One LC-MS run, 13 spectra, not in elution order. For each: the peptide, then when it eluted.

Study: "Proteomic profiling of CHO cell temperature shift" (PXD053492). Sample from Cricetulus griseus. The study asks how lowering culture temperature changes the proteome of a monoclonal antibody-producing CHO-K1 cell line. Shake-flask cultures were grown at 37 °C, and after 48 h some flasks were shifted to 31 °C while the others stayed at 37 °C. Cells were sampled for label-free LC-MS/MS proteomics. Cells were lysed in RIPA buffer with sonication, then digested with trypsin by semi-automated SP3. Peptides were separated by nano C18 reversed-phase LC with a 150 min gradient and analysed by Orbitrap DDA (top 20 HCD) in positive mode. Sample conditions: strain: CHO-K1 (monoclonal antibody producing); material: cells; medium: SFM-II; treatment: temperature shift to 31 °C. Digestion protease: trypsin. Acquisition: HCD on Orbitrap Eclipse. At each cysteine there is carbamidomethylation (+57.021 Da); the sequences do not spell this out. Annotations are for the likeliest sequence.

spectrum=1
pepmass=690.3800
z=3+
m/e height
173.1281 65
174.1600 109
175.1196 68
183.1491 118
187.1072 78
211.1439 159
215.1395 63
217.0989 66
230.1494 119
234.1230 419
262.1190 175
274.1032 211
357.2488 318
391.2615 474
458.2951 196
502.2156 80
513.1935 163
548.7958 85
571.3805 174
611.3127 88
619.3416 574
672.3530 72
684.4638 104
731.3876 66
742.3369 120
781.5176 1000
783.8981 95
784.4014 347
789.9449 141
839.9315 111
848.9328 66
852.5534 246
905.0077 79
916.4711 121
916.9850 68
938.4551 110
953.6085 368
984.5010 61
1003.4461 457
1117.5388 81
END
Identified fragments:
y3: 357.2488
y4: 458.2951
y5: 571.3805
y6: 684.4638
y7: 781.5176
y7^2+: 391.2615
y8: 852.5534
y9: 953.6085
y15^2+: 789.9449
b2: 262.1190
b9: 1003.4461
a2: 234.1230
internal-PL-CO: 183.1491
internal-PL: 211.1439
internal-IT: 215.1395
internal-TK: 230.1494
internal-PQDGD: 513.1935
Top candidate: NFTKPQDGDITAPLITPLK, probability 99%
RT (min): 86.1

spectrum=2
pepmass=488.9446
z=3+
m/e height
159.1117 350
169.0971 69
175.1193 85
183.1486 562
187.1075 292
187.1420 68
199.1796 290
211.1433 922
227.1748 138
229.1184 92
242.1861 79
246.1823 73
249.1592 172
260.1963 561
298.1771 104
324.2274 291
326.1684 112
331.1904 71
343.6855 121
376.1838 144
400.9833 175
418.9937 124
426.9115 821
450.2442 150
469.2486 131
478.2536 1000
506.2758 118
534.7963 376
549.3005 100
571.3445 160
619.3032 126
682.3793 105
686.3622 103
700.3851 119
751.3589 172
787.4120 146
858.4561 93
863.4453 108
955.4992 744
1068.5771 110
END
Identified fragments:
y5: 549.3005
y6: 686.3622
y6^2+: 343.6855
y7: 787.4120
y8: 858.4561
y9: 955.4992
y9^2+: 478.2536
y10: 1068.5771
y10^2+: 534.7963
y12^3+: 426.9115
b2: 187.1075
y9-H2O^2+: 469.2486
b2-H2O: 169.0971
a2: 159.1117
internal-SPL: 298.1771
internal-PLL: 324.2274
Top candidate: VSPLLPATHVTMAK, probability 99%
RT (min): 63.0

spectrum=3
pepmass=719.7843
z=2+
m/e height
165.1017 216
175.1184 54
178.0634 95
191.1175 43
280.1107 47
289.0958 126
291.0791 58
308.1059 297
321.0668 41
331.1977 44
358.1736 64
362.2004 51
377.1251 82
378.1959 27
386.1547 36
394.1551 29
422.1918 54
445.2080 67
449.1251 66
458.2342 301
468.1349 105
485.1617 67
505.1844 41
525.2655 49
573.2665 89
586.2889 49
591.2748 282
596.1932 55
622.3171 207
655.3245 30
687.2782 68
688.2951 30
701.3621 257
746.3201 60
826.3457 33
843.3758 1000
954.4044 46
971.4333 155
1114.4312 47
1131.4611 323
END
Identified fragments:
y1: 175.1184
y4: 458.2342
y5: 586.2889
y6: 746.3201
y7: 843.3758
y7^2+: 422.1918
y8: 971.4333
y9: 1131.4611
b2: 308.1059
b3: 468.1349
b4: 596.1932
y7-NH3: 826.3457
y8-NH3: 954.4044
y9-NH3: 1114.4312
a2: 280.1107
internal-CQ: 289.0958
internal-CC: 321.0668
internal-CCQ: 449.1251
Top candidate: FCCQPCQPGER, probability 99%
RT (min): 37.2

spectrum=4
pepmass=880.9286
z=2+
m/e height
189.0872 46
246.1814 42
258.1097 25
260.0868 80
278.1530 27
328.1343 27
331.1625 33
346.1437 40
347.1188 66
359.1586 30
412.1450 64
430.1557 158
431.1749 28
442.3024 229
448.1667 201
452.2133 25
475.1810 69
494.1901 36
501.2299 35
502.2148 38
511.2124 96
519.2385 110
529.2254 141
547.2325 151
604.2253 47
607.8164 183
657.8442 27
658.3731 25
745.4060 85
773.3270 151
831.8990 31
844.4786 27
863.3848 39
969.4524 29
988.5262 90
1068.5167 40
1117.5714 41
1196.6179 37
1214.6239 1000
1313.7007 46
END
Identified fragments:
y2: 246.1814
y4: 442.3024
y6: 658.3731
y7: 745.4060
y8: 844.4786
y10: 988.5262
y11: 1117.5714
y12: 1214.6239
y12^2+: 607.8164
y13: 1313.7007
b2: 189.0872
b5: 448.1667
b6: 547.2325
b8: 773.3270
y12-H2O: 1196.6179
b3-H2O: 258.1097
b5-H2O: 430.1557
b6-H2O: 529.2254
a6: 519.2385
internal-SGD: 260.0868
internal-GSVS: 331.1625
internal-SSGD: 347.1188
internal-SGDV: 359.1586
Top candidate: TSSGDVPEGSVSTDPVVK, probability 99%
RT (min): 56.5

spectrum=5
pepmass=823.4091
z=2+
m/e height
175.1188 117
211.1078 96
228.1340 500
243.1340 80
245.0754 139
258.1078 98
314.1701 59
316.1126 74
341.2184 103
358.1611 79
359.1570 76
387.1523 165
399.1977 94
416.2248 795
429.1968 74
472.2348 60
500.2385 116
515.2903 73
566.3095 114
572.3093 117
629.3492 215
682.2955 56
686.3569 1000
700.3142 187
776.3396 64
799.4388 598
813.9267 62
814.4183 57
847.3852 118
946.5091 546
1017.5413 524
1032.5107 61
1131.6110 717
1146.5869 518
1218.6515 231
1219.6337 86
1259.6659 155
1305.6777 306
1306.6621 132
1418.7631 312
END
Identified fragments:
y1: 175.1188
y4: 416.2248
y5: 515.2903
y6: 572.3093
y8: 686.3569
y9: 799.4388
y10: 946.5091
y11: 1017.5413
y12: 1146.5869
y13: 1259.6659
b3: 258.1078
b4: 387.1523
b5: 500.2385
b7: 700.3142
b8: 847.3852
y4-NH3: 399.1977
b7-H2O: 682.2955
a4: 359.1570
parent-H2O^2+: 814.4183
internal-EL: 243.1340
internal-DE: 245.0754
internal-LEA: 314.1701
internal-ADE: 316.1126
internal-DEL: 358.1611
internal-ADEL: 429.1968
Top candidate: AADELEAFLGGGVPGSR, probability 99%
Likely also present: VQLSSPGQLFTALER, charge 2, m/z 823.45; its peaks: b2 228.1340, b3 341.2184, y10 1131.6110, y11 1218.6515, y12 1305.6777, y13 1418.7631
RT (min): 107.3

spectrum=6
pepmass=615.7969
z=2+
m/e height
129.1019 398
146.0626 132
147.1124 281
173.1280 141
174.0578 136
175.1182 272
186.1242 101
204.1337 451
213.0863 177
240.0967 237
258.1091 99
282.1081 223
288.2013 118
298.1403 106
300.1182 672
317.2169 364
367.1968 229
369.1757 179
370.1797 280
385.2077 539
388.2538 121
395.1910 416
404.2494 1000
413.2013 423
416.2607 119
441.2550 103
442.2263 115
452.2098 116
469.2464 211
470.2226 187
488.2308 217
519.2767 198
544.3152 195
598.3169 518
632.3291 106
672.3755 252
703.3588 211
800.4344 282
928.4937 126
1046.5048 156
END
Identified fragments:
y1: 175.1182
y2: 288.2013
y3: 416.2607
y4: 544.3152
y5: 672.3755
y6: 800.4344
y7: 928.4937
b1: 174.0578
a1: 146.0626
Top candidate: (ac)-MEQQQQQLR, probability 99%
RT (min): 52.3

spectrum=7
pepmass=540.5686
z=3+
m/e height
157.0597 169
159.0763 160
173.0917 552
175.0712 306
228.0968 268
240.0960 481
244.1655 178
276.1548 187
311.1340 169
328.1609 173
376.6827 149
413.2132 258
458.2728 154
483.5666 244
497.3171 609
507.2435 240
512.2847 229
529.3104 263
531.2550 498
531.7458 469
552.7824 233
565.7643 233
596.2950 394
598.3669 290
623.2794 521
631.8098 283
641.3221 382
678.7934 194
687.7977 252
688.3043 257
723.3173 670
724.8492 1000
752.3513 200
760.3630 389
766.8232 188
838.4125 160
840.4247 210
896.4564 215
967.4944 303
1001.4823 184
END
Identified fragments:
y2: 244.1655
y4: 497.3171
y5: 598.3669
y8: 1001.4823
y9^2+: 565.7643
y10^2+: 623.2794
y11^2+: 687.7977
y12^2+: 723.3173
b2: 175.0712
y11-H2O^2+: 678.7934
b2-H2O: 157.0597
b3-H2O: 228.0968
y11^2+ 13C: 688.3043
Top candidate: SSAEDEDCQTPRPK, probability 99%
RT (min): 15.8

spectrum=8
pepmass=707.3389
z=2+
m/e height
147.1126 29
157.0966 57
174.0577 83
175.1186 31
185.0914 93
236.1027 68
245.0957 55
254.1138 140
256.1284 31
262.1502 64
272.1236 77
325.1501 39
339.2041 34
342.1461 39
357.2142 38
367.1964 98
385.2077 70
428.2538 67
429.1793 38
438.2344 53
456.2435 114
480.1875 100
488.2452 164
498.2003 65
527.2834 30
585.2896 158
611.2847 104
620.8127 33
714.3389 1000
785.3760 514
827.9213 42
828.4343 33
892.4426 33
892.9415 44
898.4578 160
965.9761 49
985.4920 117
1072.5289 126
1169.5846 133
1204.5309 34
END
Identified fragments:
y1: 175.1186
y2: 262.1502
y4: 488.2452
y6: 714.3389
y7: 785.3760
y8: 898.4578
y9: 985.4920
y10: 1072.5289
y11: 1169.5846
y11^2+: 585.2896
y12^2+: 620.8127
b1: 174.0577
b2: 245.0957
b3: 342.1461
b4: 429.1793
b5-H2O: 498.2003
b6-H2O: 611.2847
internal-PS-CO: 157.0966
internal-PS: 185.0914
internal-PSS-H2O: 254.1138
internal-APS: 256.1284
internal-PSS: 272.1236
internal-PSSL: 385.2077
internal-PSSLA: 456.2435
Top candidate: (ac)-MAPSSLAPEPESR, probability 99%
RT (min): 84.1

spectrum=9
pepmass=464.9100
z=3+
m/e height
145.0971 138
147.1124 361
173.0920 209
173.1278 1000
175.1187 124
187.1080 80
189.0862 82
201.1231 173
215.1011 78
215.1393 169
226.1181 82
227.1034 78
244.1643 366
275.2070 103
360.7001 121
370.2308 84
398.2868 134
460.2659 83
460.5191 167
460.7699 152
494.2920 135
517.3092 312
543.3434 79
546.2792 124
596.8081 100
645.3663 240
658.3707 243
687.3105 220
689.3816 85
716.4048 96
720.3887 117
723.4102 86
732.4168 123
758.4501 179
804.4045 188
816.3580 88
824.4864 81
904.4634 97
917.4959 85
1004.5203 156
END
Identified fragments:
y1: 147.1124
y2: 275.2070
y6: 689.3816
y7: 804.4045
y8: 917.4959
y9: 1004.5203
y10^2+: 546.2792
y11^2+: 596.8081
b2: 201.1231
a2: 173.1278
Top candidate: SLTSSLDDAEVKK, probability 99%
RT (min): 46.9

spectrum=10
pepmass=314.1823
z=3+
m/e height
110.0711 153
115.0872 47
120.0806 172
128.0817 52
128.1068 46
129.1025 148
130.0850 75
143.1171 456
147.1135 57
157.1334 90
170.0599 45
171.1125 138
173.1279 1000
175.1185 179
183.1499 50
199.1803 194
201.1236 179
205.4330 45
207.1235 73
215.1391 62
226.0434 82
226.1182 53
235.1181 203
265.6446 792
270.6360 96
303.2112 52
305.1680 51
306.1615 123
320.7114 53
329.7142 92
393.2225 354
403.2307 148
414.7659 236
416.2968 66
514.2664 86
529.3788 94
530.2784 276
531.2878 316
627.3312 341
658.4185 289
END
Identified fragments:
y1: 175.1185
y3: 393.2225
y4: 530.2784
y4^2+: 265.6446
y5: 627.3312
b2: 201.1236
a2: 173.1279
internal-PH-CO: 207.1235
internal-PH: 235.1181
immonium H: 110.0711
immonium F: 120.0806
Top candidate: SLIPHFAR, probability 98%
RT (min): 57.2

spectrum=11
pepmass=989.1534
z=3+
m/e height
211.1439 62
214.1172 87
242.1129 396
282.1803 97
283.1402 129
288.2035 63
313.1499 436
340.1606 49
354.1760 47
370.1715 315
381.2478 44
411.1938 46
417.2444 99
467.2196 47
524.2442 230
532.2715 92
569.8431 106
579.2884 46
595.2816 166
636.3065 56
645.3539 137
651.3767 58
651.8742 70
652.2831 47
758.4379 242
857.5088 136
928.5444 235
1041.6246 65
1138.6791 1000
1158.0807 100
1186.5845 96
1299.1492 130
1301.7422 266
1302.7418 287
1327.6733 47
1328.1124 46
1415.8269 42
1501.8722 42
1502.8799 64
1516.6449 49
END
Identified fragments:
y2: 288.2035
y3: 417.2444
y4: 532.2715
y5: 645.3539
y6: 758.4379
y7: 857.5088
y8: 928.5444
y9: 1041.6246
y10: 1138.6791
y10^2+: 569.8431
y11: 1301.7422
y11^2+: 651.3767
b3: 242.1129
b4: 313.1499
b5: 370.1715
b6: 467.2196
b7: 524.2442
b8: 595.2816
a3: 214.1172
internal-PI: 211.1439
internal-PIA: 282.1803
internal-AGPG: 283.1402
internal-PGAAG: 354.1760
internal-PIAV: 381.2478
y11^2+ 13C: 651.8742
y11 13C: 1302.7418
Top candidate: (ac)-AGAAGPGAGPGAAGGDGDDSLYPIAVLIDELR, probability 99%
RT (min): 147.8

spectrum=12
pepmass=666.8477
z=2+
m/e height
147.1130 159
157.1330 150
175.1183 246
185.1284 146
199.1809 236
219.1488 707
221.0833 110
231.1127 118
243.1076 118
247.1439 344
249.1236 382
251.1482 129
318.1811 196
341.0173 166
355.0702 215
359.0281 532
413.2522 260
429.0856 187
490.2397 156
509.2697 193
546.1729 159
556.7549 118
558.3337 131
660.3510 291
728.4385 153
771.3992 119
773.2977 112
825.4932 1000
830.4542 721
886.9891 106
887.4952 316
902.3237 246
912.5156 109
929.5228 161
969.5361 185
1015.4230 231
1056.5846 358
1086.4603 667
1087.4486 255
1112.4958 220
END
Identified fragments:
y1: 175.1183
y5: 558.3337
y7: 728.4385
y8: 825.4932
y8^2+: 413.2522
y9: 912.5156
y10: 969.5361
y11: 1056.5846
a2: 249.1236
Top candidate: EFSGSPGLLNGVR, probability 99%
RT (min): 74.7

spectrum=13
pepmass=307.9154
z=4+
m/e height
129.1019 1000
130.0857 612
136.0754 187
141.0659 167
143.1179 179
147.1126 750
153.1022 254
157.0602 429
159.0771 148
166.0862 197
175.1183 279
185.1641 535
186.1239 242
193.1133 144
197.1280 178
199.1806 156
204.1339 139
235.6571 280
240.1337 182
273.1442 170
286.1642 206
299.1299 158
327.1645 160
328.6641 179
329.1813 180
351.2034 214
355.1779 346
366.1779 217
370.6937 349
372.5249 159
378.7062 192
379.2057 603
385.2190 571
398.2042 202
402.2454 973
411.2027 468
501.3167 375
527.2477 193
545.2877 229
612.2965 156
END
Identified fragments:
y1: 147.1126
y2: 204.1339
y3: 351.2034
y5: 545.2877
y5^2+: 273.1442
y7^2+: 366.1779
y10^3+: 372.5249
b3: 385.2190
b3^2+: 193.1133
y1-H2O: 129.1019
y1-NH3: 130.0857
y2-H2O: 186.1239
y6-H2O^2+: 328.6641
Top candidate: IRDLGEGHFGK, probability 99%
RT (min): 32.8